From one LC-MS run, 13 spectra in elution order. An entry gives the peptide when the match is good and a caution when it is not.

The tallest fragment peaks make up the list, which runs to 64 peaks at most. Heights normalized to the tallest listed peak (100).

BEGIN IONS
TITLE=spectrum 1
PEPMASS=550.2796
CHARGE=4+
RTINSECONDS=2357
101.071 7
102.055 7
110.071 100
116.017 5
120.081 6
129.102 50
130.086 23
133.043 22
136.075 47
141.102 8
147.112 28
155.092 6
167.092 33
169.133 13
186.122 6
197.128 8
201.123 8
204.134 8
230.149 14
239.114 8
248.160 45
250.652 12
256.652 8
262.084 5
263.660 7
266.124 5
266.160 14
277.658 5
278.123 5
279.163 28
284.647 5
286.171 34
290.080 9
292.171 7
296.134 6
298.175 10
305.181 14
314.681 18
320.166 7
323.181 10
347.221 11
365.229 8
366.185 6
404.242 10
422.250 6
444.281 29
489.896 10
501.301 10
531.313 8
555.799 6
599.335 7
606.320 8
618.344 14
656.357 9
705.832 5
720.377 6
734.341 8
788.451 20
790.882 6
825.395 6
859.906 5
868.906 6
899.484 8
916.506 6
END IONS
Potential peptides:
- HKVYAC[Carbamidomethyl]EVTH[Carbamidomethyl]QGLSSPVTK (confidence 75%)
Interpreted peaks: {"Q immonium": 101.071, "E immonium": 102.055, "H immonium": 110.071, "y1-H2O": 129.102, "y1-NH3": 130.086, "C(cam) immonium": 133.043, "Y immonium": 136.075, "y1": 147.112, "internal PV-CO": 169.133, "internal PV": 197.128, "internal VT": 201.123, "y2-H2O": 230.149, "y2": 248.160, "internal C[Carbamidomethyl]E-CO": 262.084, "b2": 266.160, "internal TH[Carbamidomethyl]-H2O": 278.123, "internal C[Carbamidomethyl]E": 290.080, "internal TH[Carbamidomethyl]": 296.134, "internal PVT": 298.175, "b3-H2O": 347.221, "b3": 365.229, "y4": 444.281, "b12^3+": 489.896, "y5": 531.313, "y10^2+": 555.799, "y11^2+": 606.320, "y6": 618.344, "b11^2+": 705.832, "y13^2+": 720.377, "b12^2+": 734.341, "y8": 788.451, "b13^2+": 790.882, "b14-H2O^2+": 825.395, "b15-H2O^2+": 868.906, "y9-NH3": 899.484, "y9": 916.506}

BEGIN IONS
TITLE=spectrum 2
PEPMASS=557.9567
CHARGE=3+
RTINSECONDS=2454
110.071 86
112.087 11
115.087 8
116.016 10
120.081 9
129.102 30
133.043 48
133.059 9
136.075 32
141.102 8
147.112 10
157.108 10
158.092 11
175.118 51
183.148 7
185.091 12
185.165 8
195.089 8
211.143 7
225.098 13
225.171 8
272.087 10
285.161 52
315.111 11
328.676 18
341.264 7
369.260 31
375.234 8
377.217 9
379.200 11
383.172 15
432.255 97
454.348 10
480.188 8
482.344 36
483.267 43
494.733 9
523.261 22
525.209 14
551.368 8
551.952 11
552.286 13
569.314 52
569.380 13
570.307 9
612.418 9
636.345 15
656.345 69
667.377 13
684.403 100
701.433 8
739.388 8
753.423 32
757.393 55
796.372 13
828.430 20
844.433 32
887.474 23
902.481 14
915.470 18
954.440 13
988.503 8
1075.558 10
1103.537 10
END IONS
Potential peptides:
- RLVLSDC[Carbamidomethyl]ATSHGSLR (confidence 99%)
Theoretical neutral mass: 1670.8522 Da
Precursor mass error: -2.4 ppm
Intensity explained: 69%
Interpreted peaks: {"H immonium": 110.071, "R-NH3 immonium": 112.087, "C(cam) immonium": 133.043, "y1-H2O": 157.108, "y1-NH3": 158.092, "y1": 175.118, "internal HG": 195.089, "internal SH": 225.098, "y5^2+": 285.161, "y6^2+": 328.676, "a3": 341.264, "b3": 369.260, "y3": 375.234, "y7^2+": 379.200, "y4": 432.255, "a4": 454.348, "b4": 482.344, "y9^2+": 494.733, "b5-H2O": 551.368, "prec-H2O^3+": 551.952, "prec-H2O^3+ iso1": 552.286, "y5": 569.314, "b5": 569.380, "y6": 656.345, "b6-NH3": 667.377, "b6": 684.403, "y7-H2O": 739.388, "y7": 757.393, "y8": 828.430, "b7": 844.433, "a8": 887.474, "b8": 915.470}

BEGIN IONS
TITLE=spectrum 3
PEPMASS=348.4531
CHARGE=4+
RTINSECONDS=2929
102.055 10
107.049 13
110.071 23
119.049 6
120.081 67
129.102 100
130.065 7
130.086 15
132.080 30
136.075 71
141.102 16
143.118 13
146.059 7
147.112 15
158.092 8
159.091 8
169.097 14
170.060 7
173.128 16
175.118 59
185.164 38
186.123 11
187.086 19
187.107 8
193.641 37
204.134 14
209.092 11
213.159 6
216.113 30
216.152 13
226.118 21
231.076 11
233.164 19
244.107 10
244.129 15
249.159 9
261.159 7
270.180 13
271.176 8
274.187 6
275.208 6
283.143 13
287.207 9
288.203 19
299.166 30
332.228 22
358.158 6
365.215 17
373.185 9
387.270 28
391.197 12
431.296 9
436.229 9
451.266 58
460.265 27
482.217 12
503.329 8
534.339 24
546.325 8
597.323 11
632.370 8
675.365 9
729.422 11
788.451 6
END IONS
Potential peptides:
- LVDKFLEDVK[Carbamidomethyl]K (confidence 70%)
Interpreted peaks: {"E immonium": 102.055, "F immonium": 120.081, "y1-H2O": 129.102, "y1-NH3": 130.086, "y1": 147.112, "a2": 185.164, "b2": 213.159, "y3^2+": 216.152, "y2": 332.228, "y3": 431.296, "y4": 546.325, "y5": 675.365, "y6": 788.451}

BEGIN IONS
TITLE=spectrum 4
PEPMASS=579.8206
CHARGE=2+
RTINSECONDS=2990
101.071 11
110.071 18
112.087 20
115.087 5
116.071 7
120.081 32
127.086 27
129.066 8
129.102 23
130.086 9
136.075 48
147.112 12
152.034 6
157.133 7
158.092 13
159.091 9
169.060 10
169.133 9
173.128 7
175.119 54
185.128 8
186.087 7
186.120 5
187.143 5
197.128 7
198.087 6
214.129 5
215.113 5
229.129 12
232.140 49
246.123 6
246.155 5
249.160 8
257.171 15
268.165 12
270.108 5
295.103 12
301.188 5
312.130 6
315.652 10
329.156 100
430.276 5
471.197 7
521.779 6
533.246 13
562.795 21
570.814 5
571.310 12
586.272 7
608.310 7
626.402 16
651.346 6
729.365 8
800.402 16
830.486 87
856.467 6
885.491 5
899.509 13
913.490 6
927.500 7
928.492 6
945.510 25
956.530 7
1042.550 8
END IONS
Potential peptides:
- QGMK[Carbamidomethyl]VQALAR (confidence 45%)
- [Carbamidomethyl]-QGMKVQALAR (confidence 10%)
- QGM[Carbamidomethyl]KVQALAR (confidence 10%)
These differ only in where the modification sits.
Interpreted peaks (first sequence): {"a1": 101.071, "R-NH3 immonium": 112.087, "a2": 158.092, "b2-NH3": 169.060, "y1": 175.119, "b2": 186.087, "y2-NH3": 229.129, "y2": 246.155, "y4": 430.276, "prec-H2O^2+": 570.814, "prec-NH3^2+": 571.310, "b6": 729.365, "b7": 800.402, "a8": 885.491, "b8": 913.490, "y8-NH3": 956.530}

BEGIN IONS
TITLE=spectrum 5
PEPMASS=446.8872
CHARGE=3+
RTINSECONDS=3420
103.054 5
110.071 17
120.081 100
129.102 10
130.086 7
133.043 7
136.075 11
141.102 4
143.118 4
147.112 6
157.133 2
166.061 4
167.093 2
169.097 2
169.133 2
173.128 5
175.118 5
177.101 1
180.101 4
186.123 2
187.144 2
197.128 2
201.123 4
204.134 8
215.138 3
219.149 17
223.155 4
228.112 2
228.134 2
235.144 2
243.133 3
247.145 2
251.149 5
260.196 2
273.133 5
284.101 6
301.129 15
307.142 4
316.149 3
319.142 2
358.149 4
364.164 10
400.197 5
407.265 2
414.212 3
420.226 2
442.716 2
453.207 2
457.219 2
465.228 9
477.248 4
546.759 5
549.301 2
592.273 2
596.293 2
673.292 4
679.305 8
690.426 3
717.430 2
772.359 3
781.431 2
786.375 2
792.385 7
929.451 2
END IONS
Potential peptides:
- FVYHLSD[Carbamidomethyl]LC[Carbamidomethyl]K (confidence 70%)
Interpreted peaks: {"H immonium": 110.071, "F immonium": 120.081, "y1-H2O": 129.102, "y1-NH3": 130.086, "C(cam) immonium": 133.043, "Y immonium": 136.075, "y1": 147.112, "internal LS-CO": 173.128, "internal LS": 201.123, "a2": 219.149, "internal HL-CO": 223.155, "b2": 247.145, "internal HL": 251.149, "internal YH-CO": 273.133, "internal YH": 301.129, "y2": 307.142, "internal VYH": 400.197, "internal YHL": 414.212, "y3": 420.226, "y7^2+": 465.228, "y8^2+": 546.759, "y4": 592.273, "y9^2+": 596.293, "y5": 679.305, "y6": 792.385, "y7": 929.451}

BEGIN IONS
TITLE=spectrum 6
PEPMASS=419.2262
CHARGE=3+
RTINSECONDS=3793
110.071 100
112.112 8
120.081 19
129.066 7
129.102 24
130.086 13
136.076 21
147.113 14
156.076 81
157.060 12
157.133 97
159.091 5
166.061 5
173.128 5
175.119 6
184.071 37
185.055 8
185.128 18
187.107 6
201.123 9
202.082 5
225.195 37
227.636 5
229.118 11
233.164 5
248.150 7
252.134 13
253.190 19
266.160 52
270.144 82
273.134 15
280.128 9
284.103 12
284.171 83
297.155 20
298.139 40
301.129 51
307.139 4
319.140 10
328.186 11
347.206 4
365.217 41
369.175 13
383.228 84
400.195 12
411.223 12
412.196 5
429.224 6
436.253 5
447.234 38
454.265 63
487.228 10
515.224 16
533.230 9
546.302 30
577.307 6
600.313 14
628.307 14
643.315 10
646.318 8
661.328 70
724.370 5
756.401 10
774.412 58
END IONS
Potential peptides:
- ALN[Ammonia-loss]SIIDVYHK (confidence 70%)
Interpreted peaks: {"H immonium": 110.071, "y1-H2O": 129.102, "y1-NH3": 130.086, "Y immonium": 136.076, "y1": 147.113, "a2": 157.133, "b2": 185.128, "y2-H2O": 266.160, "internal LN[Ammonia-loss]S-H2O": 280.128, "y2": 284.171, "internal LN[Ammonia-loss]S": 298.139, "internal IDV": 328.186, "b4": 369.175, "internal VYH": 400.195, "internal LN[Ammonia-loss]SI": 411.223, "y3-H2O": 429.224, "y3": 447.234, "internal DVYH": 515.224, "y4": 546.302, "y5-H2O": 643.315, "y5": 661.328, "y6-H2O": 756.401, "y6": 774.412}

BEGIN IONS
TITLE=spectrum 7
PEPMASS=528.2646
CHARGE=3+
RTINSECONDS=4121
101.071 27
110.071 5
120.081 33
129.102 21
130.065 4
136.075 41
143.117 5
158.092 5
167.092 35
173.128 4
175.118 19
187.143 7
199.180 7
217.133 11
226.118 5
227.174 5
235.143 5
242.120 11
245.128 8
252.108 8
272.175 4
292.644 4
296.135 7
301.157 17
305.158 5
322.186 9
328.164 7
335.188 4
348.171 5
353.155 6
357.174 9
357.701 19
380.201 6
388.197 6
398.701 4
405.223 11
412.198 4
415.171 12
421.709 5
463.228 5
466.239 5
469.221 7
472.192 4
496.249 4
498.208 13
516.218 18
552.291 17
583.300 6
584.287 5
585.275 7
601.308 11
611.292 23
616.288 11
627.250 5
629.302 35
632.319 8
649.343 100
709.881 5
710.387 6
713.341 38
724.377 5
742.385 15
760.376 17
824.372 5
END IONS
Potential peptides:
- YGH[Carbamidomethyl]TLIQPFM[Oxidation]FR (confidence 35%)
- [Carbamidomethyl]-YGHTLIQPFM[Oxidation]FR (confidence 35%)
These differ only in where the modification sits.
Interpreted peaks (first sequence): {"Q immonium": 101.071, "H immonium": 110.071, "F immonium": 120.081, "Y immonium": 136.075, "y1-NH3": 158.092, "y1": 175.118, "y2-NH3": 305.158, "y2": 322.186, "internal GH[Carbamidomethyl]T": 353.155, "y5^2+": 357.174, "y3-CH4SO": 405.223, "b3": 415.171, "internal GH[Carbamidomethyl]TL": 466.239, "y3": 469.221, "b4-H2O": 498.208, "b4": 516.218, "y4-CH4SO": 552.291, "a5": 601.308, "b5-H2O": 611.292, "y4": 616.288, "b5": 629.302, "y5-CH4SO": 649.343, "y5": 713.341, "b6-H2O": 724.377, "b6": 742.385, "y6-NH3": 824.372}

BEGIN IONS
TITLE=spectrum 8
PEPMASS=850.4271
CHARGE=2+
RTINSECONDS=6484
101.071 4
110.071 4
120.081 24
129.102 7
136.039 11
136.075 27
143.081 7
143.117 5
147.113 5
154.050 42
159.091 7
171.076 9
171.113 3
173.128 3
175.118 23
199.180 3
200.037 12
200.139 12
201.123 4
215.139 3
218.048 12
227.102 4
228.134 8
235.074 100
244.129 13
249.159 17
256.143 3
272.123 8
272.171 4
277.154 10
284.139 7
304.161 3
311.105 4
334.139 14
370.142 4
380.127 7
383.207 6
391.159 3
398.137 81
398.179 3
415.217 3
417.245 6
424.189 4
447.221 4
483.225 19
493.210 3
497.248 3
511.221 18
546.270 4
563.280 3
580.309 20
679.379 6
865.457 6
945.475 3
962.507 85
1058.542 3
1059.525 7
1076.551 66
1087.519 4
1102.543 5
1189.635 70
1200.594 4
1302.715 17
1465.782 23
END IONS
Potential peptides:
- SM[Oxidation]YIINPWVYLER (confidence 99%)
Theoretical neutral mass: 1698.8440 Da
Precursor mass error: -2.5 ppm
Intensity explained: 79%
Interpreted peaks: {"Y immonium": 136.075, "W immonium": 159.091, "b2-CH4SO": 171.076, "y1": 175.118, "internal IN-CO": 200.139, "internal IN": 228.134, "b2": 235.074, "internal YI-CO": 249.159, "internal PW-CO": 256.143, "internal YI": 277.154, "internal PW": 284.139, "y2": 304.161, "internal M[Oxidation]Y": 311.105, "b3-CH4SO": 334.139, "a3": 370.142, "b3-H2O": 380.127, "internal PWV": 383.207, "b3": 398.137, "internal NPW": 398.179, "y3": 417.245, "internal M[Oxidation]YI": 424.189, "b4-CH4SO": 447.221, "a4": 483.225, "b4-H2O": 493.210, "internal NPWV": 497.248, "b4": 511.221, "internal PWVY": 546.270, "y4-NH3": 563.280, "y4": 580.309, "y5": 679.379, "y6": 865.457, "y7-NH3": 945.475, "y7": 962.507, "y8-H2O": 1058.542, "y8-NH3": 1059.525, "y8": 1076.551, "b9-H2O": 1102.543, "y9": 1189.635, "y10": 1302.715, "y11": 1465.782}

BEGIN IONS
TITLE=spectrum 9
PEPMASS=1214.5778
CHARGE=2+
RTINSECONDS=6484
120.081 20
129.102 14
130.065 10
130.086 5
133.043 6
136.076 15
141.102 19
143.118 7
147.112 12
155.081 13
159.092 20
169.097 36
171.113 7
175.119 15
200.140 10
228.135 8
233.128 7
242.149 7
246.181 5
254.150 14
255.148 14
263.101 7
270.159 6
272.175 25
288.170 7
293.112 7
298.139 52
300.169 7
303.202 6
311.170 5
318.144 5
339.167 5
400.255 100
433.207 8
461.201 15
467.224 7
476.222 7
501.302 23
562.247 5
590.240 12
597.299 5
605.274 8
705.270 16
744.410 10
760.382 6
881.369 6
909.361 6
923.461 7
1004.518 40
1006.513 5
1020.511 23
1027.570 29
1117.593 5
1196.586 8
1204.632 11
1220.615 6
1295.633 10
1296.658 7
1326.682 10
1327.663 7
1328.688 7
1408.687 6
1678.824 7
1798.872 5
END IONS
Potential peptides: no reliable match

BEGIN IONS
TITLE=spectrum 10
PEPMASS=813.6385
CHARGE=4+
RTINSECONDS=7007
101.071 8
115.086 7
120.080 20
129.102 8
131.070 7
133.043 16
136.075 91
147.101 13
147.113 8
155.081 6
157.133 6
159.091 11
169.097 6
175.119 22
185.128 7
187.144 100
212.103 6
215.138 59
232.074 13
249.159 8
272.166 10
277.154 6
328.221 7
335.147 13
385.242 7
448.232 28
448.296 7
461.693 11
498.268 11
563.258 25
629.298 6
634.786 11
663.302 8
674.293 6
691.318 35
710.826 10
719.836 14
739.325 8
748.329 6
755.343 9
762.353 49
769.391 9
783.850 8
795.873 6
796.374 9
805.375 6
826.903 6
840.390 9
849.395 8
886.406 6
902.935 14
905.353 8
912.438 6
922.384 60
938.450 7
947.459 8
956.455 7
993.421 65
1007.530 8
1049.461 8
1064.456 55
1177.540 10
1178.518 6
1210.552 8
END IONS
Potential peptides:
- TLLGPAFAEC[Carbamidomethyl]H[Carbamidomethyl]ALVDSTAYLAAC[Carbamidomethyl]AQDLC[Carbamidomethyl]R (confidence 55%)
- TLLGPAFAE[Carbamidomethyl]C[Carbamidomethyl]HALVDSTAYLAAC[Carbamidomethyl]AQDLC[Carbamidomethyl]R (confidence 15%)
These differ only in where the modification sits.
Interpreted peaks (first sequence): {"Q immonium": 101.071, "F immonium": 120.080, "C(cam) immonium": 133.043, "Y immonium": 136.075, "internal GP": 155.081, "internal AL-CO": 157.133, "internal PA": 169.097, "y1": 175.119, "internal AL": 185.128, "a2": 187.144, "b2": 215.138, "internal AC[Carbamidomethyl]": 232.074, "internal YL-CO": 249.159, "internal YL": 277.154, "b3": 328.221, "y2": 335.147, "b4": 385.242, "y3": 448.232, "y7^2+": 461.693, "y4": 563.258, "y5-NH3": 674.293, "y5": 691.318, "y13-NH3^2+": 748.329, "y6": 762.353, "b14^2+": 769.391, "b15^2+": 826.903, "y7-NH3": 905.353, "y7": 922.384, "b18-H2O^2+": 947.459, "b18^2+": 956.455, "y8": 993.421, "y9": 1064.456, "y10": 1177.540}

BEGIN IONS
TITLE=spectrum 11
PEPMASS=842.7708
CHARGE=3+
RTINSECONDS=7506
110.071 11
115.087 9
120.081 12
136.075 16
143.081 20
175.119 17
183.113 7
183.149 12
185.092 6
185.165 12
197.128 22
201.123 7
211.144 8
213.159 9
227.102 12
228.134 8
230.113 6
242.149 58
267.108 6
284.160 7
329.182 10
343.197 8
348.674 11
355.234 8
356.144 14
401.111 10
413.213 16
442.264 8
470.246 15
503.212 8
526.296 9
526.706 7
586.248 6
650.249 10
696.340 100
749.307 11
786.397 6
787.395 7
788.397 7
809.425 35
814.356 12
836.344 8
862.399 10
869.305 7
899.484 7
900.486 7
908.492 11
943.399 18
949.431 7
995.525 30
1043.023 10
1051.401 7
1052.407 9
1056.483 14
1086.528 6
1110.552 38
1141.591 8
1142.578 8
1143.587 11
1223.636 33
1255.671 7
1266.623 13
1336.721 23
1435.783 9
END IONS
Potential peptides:
- AAVLSPEEFM[Oxidation]VLLDSVLPESAHR (confidence 90%)
Theoretical neutral mass: 2525.2836 Da
Precursor mass error: +2.8 ppm
Intensity explained: 64%
Interpreted peaks: {"H immonium": 110.071, "a2": 115.087, "F immonium": 120.081, "b2": 143.081, "y1": 175.119, "internal LS-H2O": 183.113, "internal LP-CO": 183.149, "internal SP": 185.092, "internal VL-CO": 185.165, "internal LS": 201.123, "internal LP": 211.144, "internal VL": 213.159, "internal PE": 227.102, "b3": 242.149, "y6^2+": 348.674, "b4": 355.234, "internal PEE": 356.144, "b5": 442.264, "y4": 470.246, "internal PEEF": 503.212, "internal PEEFM[Oxidation]": 650.249, "y6": 696.340, "y7": 809.425, "y8": 908.492, "y9": 995.525, "y18^2+": 1043.023, "y19^2+": 1086.528, "y10": 1110.552, "y11": 1223.636, "y12": 1336.721, "y13": 1435.783}

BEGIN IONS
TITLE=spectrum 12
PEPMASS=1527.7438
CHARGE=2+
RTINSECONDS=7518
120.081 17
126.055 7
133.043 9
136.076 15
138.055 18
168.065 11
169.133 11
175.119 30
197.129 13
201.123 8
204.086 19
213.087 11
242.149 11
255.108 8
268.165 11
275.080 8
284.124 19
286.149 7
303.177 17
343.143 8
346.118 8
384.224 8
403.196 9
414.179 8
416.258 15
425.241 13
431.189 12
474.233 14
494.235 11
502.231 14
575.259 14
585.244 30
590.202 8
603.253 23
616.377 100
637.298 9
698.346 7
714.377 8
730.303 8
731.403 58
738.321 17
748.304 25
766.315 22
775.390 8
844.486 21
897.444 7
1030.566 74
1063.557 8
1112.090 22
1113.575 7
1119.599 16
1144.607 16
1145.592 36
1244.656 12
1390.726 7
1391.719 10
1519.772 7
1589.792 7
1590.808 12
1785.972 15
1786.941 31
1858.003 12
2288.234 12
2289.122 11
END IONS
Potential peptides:
- GGC[Carbamidomethyl]ASGLYPDAFAPVAQFVN[Deamidated]WIDSIIQR selected as M+1 (confidence 90%)
Theoretical neutral mass: 3052.4753 Da
Intensity explained: 70%
Interpreted peaks: {"F immonium": 120.081, "C(cam) immonium": 133.043, "Y immonium": 136.076, "internal PV-CO": 169.133, "y1": 175.119, "internal PV": 197.129, "internal SI": 201.123, "internal PD": 213.087, "internal IQ": 242.149, "internal APV": 268.165, "b3": 275.080, "internal PDA": 284.124, "y2-NH3": 286.149, "y2": 303.177, "b4": 346.118, "y3": 416.258, "internal PDAF": 431.189, "internal WIDS": 502.231, "a7": 575.259, "b7-H2O": 585.244, "b7": 603.253, "y5": 616.377, "y6-NH3": 714.377, "y6": 731.403, "a8": 738.321, "b8-H2O": 748.304, "b8": 766.315, "y7": 844.486, "y8": 1030.566, "y9": 1145.592, "y10": 1244.656, "y11": 1391.719, "y12": 1519.772, "y13": 1590.808, "y15": 1786.941}

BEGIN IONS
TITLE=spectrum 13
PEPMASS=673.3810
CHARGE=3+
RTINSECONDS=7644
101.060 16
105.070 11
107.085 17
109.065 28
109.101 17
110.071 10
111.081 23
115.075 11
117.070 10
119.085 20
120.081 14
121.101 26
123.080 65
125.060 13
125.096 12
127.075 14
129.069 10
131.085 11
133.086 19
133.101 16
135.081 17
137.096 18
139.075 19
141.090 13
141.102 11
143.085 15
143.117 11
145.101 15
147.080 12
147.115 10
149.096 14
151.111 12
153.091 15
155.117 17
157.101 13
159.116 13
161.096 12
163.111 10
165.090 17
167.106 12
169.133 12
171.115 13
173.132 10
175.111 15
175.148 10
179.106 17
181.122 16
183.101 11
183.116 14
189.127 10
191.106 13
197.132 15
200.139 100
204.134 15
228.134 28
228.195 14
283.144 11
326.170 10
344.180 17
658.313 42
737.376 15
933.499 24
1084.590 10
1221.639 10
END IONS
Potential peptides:
- NIITEIIHSILLPNQN[Deamidated]GK (confidence 50%)
- NIITEIIHSILLPN[Deamidated]QNGK (confidence 5%)
These differ only in where the modification sits.
Interpreted peaks (first sequence): {"H immonium": 110.071, "y1": 147.115, "a2": 200.139, "y2": 204.134, "b2": 228.134, "internal ITE-H2O": 326.170, "internal ITE": 344.180, "y6": 658.313, "y10": 1084.590, "y11": 1221.639}

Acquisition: Organisms in this study: Mycobacterium tuberculosis and Homo sapiens. Proteomic survey of sputum and blood plasma from people with active tuberculosis, latent tuberculosis and healthy individuals, aiming to find biomarkers that distinguish infection outcomes. Recorded for this sample: extract: FASP tryptic digest. Proteolysis: trypsin. These are HCD spectra acquired on Q Exactive.